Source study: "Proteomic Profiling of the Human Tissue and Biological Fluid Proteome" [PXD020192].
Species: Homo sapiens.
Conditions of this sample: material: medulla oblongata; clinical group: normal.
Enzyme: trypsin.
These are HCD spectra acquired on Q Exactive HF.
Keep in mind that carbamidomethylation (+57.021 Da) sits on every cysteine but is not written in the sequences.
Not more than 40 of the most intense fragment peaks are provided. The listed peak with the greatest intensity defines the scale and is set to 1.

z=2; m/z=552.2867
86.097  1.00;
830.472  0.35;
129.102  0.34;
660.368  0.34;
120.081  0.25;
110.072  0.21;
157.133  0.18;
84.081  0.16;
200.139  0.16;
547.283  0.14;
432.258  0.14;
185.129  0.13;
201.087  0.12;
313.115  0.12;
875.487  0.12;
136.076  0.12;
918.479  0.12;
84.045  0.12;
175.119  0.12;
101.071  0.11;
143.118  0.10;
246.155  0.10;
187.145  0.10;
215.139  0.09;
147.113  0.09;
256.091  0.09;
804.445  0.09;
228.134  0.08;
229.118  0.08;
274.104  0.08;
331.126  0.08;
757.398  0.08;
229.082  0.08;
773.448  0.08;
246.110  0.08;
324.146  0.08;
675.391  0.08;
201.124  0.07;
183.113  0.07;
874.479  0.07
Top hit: GESGLVLEGDK, probability 0.90
Mods: none | Formula: C46H78N12O19 | Monoisotopic mass: 1102.5506 Da | Matched intensity: 49% | Bonds covered: 4 of 10 | Precursor neutral mass: 1102.559 Da | Order not fixed by the main ion series: G1-S3, V6-D10
Assignments: 84.045 = imm. E-H2O, 84.081 = imm. K-NH3, 86.097 = imm. L/I, 129.102 = y1-H2O, 147.113 = y1, 246.110 = a3, 256.091 = b3-H2O, 274.104 = b3, 313.115 = b4-H2O, 331.126 = b4, 660.368 = y6, 773.448 = y7, 830.472 = y8